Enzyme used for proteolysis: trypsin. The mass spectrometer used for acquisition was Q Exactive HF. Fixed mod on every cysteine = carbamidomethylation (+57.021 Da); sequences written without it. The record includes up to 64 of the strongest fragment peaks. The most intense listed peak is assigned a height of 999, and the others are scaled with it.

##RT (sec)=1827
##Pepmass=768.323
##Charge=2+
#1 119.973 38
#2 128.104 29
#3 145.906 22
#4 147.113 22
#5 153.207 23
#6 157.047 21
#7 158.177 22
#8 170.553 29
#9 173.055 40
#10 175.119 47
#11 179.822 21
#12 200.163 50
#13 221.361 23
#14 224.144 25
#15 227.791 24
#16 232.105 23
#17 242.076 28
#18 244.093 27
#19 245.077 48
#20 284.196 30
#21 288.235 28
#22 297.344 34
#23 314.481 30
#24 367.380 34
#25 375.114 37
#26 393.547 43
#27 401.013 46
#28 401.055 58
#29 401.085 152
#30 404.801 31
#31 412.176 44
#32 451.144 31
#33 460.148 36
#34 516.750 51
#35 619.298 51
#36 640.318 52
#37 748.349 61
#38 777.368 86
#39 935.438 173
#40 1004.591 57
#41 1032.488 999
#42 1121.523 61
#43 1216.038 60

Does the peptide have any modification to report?
Negative.

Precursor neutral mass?
1534.631 Da = 2 × (m/z − 1.00728).

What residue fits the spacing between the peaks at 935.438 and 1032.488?
Subtraction gives 97.050, which matches the residue mass of proline (P) (97.053).

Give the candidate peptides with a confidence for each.
DGSDEPGTSACLNGR
Reliability: confident

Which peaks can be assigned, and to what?
175.119 y1
619.298 y5
777.368 y7
935.438 y9
1032.488 y10
516.750 y10++
173.055 b2
375.114 b4
242.076 b3-H2O
245.077 DE internal

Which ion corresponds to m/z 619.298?
m/z 619.298 corresponds to y5, i.e. the last 5 residues (CLNGR), charge 1+.